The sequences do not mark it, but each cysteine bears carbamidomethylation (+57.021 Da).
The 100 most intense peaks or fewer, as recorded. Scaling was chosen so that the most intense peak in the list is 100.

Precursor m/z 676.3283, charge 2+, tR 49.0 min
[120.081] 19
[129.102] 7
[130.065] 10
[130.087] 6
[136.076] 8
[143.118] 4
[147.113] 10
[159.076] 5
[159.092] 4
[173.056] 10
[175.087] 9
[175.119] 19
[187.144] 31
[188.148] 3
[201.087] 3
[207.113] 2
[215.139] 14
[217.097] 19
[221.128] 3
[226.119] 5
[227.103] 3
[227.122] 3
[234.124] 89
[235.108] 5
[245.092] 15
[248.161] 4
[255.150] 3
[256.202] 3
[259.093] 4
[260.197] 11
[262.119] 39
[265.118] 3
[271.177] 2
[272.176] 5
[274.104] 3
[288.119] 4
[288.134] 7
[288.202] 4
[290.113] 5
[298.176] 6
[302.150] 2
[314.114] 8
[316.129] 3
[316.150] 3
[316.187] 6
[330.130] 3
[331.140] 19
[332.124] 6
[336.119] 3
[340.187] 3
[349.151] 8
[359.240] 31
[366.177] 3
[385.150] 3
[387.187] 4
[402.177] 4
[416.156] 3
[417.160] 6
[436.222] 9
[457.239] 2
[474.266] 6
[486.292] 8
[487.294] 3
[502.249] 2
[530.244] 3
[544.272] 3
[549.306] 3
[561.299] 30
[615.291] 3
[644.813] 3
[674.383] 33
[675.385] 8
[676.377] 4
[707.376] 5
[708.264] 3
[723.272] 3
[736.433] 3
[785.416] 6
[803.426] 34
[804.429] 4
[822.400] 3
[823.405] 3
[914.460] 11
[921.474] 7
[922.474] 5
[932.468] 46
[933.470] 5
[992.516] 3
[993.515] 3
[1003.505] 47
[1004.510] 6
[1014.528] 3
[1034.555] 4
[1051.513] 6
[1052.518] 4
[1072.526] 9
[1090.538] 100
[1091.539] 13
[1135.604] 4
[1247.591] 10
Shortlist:
1. NFSAEEISDAIR (confidence 99%)
Mods: none
Chemical formula: C57H90N16O22
Calculated mass: 1350.6416 Da
Bond coverage: 10 of 11
Precursor neutral mass: 1350.642 Da
Explained peaks:
175.119,y1
288.202,y2
359.240,y3
474.266,y4
561.299,y5
674.383,y6
803.426,y7
932.468,y8
1003.505,y9
1090.538,y10
262.119,b2
349.151,b3
271.177,y2-NH3
457.239,y4-NH3
544.272,y5-NH3
785.416,y7-H2O
914.460,y8-H2O
1072.526,y10-H2O
245.092,b2-NH3
331.140,b3-H2O
332.124,b3-NH3
402.177,b4-H2O
234.124,a2
159.076,int(SA)
201.087,int(AE)
207.113,int(FS-CO)
217.097,int(FS-H2O)
235.108,int(FS)
259.093,int(EE)
274.104,int(SDA)
288.119,int(SAE)
316.150,int(ISD)
330.130,int(AEE)
387.187,int(ISDA)
417.160,int(SAEE)
120.081,imm(F)
675.385,y6 isotope
804.429,y7 isotope
933.470,y8 isotope
1004.510,y9 isotope
1091.539,y10 isotope

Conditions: The sample was prepared from Homo sapiens. Conditions of this sample: clinical group: histologically normal; time: adult; material: monocytes; extract: basic reversed-phase peptide fractionation; method: basic reversed-phase fractionation, LTQ Orbitrap Elite; fraction: 19. Fragmented by HCD.